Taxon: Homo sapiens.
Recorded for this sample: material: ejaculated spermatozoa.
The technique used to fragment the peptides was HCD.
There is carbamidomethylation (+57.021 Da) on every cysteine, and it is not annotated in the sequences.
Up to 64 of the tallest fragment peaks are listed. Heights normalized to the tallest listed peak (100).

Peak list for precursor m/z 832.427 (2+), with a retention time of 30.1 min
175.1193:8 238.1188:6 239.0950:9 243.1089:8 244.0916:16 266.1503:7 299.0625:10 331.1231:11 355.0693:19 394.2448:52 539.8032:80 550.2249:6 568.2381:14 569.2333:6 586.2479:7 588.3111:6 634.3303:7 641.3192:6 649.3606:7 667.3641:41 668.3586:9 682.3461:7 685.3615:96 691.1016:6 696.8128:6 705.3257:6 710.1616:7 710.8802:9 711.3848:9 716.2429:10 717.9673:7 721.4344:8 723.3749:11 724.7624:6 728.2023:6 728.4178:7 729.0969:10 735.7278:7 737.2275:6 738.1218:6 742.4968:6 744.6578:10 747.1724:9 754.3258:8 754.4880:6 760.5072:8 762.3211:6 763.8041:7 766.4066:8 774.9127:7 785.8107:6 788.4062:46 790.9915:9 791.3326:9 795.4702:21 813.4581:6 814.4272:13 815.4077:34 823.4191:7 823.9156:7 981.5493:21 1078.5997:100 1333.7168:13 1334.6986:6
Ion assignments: 175.1193: y1 +R, 588.3111: y5, 685.3615: y6 +P, 813.4581: y7 +K, 981.5493: y9 +PA, 1078.5997: y10 +P, 539.8032: y10^2, 1333.7168: y13 +PSA, 667.3641: y13^2, 710.8802: y14^2 +S, 774.9127: y15^2 +Q, 244.0916: b2 +N(+0.98)Q, 331.1231: b3 +S, 586.2479: b6 +PSA, 766.4066: y15-17^2, 568.2381: b6-18, 823.4191: precursor-18^2, 823.9156: precursor-17^2, 266.1503: int APP, 394.2448: int PPAK, 711.3848: y14^2+i
Best match: N(+0.98)QSPSAPPAKPPSTQR [90%]; else NQ(+0.98)SPSAPPAKPPSTQR [5%]
The fragments leave the site open.
Mods: deamidation on N1
Explained intensity: 56%
Neutral mass: 1662.839 Da
Stretches of unproven order: P4-A6, P8-A9, P12-Q15